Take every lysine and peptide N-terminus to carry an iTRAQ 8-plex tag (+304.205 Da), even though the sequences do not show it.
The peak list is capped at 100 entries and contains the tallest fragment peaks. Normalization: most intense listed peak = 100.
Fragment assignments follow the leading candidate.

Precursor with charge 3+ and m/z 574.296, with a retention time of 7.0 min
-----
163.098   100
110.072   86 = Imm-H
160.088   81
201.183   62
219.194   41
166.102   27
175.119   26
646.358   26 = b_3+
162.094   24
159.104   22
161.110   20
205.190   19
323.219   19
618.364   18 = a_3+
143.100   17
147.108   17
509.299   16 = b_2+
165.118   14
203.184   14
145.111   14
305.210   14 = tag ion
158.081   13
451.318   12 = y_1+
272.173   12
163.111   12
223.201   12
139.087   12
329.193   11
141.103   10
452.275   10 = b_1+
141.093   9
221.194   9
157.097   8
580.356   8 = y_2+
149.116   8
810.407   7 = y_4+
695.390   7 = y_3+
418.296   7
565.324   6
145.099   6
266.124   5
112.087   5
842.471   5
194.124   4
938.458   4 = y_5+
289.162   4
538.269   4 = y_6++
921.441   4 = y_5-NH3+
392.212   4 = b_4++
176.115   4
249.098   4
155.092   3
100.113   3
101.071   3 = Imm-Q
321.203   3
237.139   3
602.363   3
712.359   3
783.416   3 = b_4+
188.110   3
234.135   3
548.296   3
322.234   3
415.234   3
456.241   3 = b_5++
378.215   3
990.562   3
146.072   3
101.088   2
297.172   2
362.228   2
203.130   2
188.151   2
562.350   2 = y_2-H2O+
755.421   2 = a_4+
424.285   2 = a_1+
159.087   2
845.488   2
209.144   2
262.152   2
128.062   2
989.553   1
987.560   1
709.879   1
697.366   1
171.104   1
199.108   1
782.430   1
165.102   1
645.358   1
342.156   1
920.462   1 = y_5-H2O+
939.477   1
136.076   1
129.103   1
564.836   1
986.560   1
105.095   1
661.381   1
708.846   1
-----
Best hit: FGHHQDDEK
Est. probability: 0.90
PTMs: only the fixed ones
Calculated mass: 1719.8790 Da
Matched intensity: 24%
Cleavages seen: 8 of 8
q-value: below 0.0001
Neutral mass: 1719.866 Da
Residues whose order the peaks leave open: none

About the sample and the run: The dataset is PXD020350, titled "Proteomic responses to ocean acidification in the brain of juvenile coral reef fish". The sample under study is from Acanthochromis polyacanthus. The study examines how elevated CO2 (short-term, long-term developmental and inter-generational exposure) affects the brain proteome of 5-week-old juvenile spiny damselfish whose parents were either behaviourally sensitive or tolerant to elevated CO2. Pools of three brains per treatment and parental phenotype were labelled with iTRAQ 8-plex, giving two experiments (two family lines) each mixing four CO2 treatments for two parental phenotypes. Digestion: trypsin. The spectra were recorded on Q Exactive HF.